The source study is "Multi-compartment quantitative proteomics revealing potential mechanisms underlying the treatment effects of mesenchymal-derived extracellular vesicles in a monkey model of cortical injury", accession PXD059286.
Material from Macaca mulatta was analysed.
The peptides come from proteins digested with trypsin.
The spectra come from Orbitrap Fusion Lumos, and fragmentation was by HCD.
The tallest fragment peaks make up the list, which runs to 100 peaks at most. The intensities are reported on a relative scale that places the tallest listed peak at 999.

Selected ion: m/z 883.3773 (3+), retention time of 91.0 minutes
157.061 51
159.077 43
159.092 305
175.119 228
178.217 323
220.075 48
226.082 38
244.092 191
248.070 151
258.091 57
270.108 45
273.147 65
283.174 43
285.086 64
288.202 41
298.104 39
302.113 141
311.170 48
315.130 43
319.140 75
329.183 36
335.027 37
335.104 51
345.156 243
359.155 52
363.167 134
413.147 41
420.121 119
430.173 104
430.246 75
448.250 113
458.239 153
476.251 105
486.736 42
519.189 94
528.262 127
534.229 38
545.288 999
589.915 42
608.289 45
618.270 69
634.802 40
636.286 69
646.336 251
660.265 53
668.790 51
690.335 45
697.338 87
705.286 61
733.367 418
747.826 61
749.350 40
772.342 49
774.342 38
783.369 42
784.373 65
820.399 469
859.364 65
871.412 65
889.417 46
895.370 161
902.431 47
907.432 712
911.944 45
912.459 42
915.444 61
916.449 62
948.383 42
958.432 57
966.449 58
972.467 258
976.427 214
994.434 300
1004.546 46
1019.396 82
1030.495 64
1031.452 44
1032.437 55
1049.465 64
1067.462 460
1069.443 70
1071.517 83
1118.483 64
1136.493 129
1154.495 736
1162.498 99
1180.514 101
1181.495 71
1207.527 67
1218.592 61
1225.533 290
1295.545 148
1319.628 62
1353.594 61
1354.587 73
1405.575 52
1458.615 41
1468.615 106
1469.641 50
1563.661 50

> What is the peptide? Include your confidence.
FGGTIC(cam)SGDVWDQASC(cam)SSSTPC(cam)IR, probability 99%

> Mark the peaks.
175.119  y1
288.202  y2
545.288  y4
273.147  y4^2+
646.336  y5
733.367  y6
820.399  y7
907.432  y8
1067.462  y9
534.229  y9^2+
1154.495  y10
1225.533  y11
1353.594  y12
1468.615  y13
363.167  b4
476.251  b5
636.286  b6
895.370  b9
994.434  b10
1180.514  b11
1295.545  b12
528.262  y4-NH3
889.417  y8-H2O
1136.493  y10-H2O
1207.527  y11-H2O
668.790  y12-NH3^2+
345.156  b4-H2O
458.239  b5-H2O
618.270  b6-H2O
976.427  b10-H2O
1162.498  b11-H2O
1405.575  b13-H2O
1563.661  b15-H2O
608.289  a6
159.077  int(GT)
220.075  int(C(cam)S-CO)
244.092  int(DQ)
248.070  int(C(cam)S)
258.091  int(PC(cam))
302.113  int(WD)
315.130  int(DQA)
329.183  int(GGTI)
335.104  int(SC(cam)S)
359.155  int(SGDV)
420.121  int(C(cam)SGD)
430.173  int(WDQ)
159.092  imm. W
1354.587  y12 iso1

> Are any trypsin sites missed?
Zero.